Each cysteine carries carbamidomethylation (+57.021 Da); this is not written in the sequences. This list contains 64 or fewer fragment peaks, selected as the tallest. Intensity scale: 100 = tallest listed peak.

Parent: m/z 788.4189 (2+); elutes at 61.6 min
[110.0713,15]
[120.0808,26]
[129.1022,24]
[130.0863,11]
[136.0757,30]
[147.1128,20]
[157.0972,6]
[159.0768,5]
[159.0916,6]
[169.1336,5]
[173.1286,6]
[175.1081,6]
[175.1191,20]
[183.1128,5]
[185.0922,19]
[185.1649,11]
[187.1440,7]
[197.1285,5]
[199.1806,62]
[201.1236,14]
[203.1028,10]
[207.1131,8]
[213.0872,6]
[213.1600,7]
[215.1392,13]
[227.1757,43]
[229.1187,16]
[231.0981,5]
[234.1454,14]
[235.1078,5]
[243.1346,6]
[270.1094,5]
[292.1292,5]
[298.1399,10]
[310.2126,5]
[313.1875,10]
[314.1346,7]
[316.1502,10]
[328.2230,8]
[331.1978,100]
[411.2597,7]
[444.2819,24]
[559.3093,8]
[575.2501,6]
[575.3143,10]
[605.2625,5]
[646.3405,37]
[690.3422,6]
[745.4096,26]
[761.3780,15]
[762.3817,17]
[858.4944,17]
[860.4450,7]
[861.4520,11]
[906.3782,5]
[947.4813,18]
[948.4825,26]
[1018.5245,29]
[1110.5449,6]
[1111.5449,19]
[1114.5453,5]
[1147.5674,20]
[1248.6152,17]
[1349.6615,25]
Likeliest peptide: LLTTECLVSDIPSK (99%)
Modifications: only the fixed ones | Monoisotopic mass: 1574.8226 Da | Share of listed intensity explained: 68% | Cleavages seen: 12 of 13 | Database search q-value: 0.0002 | Neutral mass: 1574.823 Da | Specificity: one end was not made by the enzyme | Residues the ladder does not order: none
Fragment assignments: 147.1128 is y1 | 234.1454 is y2 | 331.1978 is y3 | 444.2819 is y4 | 559.3093 is y5 | 646.3405 is y6 | 745.4096 is y7 | 858.4944 is y8 | 1018.5245 is y9 | 1147.5674 is y10 | 1248.6152 is y11 | 1349.6615 is y12 | 227.1757 is b2 | 328.2230 is b3 | 129.1022 is y1-18 | 130.0863 is y1-17 | 313.1875 is y3-18 | 310.2126 is b3-18 | 411.2597 is b4-18 | 1114.5453 is b10-18 | 199.1806 is a2 | 157.0972 is int PS-28 | 175.1081 is int TT-28 | 185.0922 is int PS | 185.1649 is int LV-28 | 187.1440 is int LT-28 | 197.1285 is int LT-18 | 201.1236 is int DI-28 | 203.1028 is int TT | 213.0872 is int TE-18 | 213.1600 is int LV | 215.1392 is int LT | 229.1187 is int DI | 231.0981 is int TE | 298.1399 is int SDI-18 | 316.1502 is int SDI

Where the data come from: Enzymatic digestion was performed using trypsin. Fragmentation by HCD; spectra measured on Orbitrap Exploris 480.